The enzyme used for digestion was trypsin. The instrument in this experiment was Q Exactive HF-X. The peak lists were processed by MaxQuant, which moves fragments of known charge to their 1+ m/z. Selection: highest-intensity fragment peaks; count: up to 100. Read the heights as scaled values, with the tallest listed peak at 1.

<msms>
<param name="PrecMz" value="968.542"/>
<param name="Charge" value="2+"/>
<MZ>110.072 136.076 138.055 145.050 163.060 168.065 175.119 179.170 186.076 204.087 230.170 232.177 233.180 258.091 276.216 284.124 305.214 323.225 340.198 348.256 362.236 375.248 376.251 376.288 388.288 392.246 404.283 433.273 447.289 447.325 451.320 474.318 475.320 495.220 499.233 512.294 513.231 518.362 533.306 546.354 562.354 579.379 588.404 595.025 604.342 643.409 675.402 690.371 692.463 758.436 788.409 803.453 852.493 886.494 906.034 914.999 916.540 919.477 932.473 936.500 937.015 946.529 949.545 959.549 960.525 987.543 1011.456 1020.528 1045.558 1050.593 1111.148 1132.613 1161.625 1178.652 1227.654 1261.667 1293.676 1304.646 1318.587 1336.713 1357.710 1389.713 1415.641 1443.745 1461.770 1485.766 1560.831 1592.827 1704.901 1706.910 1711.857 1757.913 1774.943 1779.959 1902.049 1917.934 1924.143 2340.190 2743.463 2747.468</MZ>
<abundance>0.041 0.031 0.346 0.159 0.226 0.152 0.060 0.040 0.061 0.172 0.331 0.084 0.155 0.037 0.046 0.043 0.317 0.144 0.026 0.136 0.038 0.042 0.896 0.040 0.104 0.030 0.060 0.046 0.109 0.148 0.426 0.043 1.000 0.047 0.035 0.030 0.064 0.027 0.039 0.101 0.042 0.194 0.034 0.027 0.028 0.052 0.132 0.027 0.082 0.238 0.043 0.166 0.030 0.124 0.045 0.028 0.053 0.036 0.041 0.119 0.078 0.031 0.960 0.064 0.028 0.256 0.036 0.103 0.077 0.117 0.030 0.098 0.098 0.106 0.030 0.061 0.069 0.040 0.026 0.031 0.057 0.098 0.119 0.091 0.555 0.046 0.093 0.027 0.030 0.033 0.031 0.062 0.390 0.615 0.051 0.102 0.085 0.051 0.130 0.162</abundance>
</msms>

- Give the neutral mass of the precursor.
  That works out to 1935.069 Da: (m/z − 1.00728) × 2.

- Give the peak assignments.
  int PC[Carbamidomethyl]: 258.091
int PAD: 284.124
intact tag: 305.214
a1: 348.256
b1: 376.251
a2: 447.325
y1: 451.320
b2: 475.320
int PC[Carbamidomethyl]IQ: 499.233
int PADQT: 513.231
y2-NH3: 562.354
y2: 579.379
b4: 643.409
y3: 692.463
b5: 758.436
y4: 852.493
b6: 886.494
y5: 949.545
a7: 959.549
b7: 987.543
y6: 1050.593
y7-NH3: 1161.625
y7: 1178.652
y8: 1293.676
b10: 1357.710
y10-H2O: 1443.745
y10: 1461.770
b11: 1485.766
y11: 1560.831

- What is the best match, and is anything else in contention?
  [TMTpro]-AVPADQTPC[Carbamidomethyl]IQK[TMTpro]
Reliability: 99%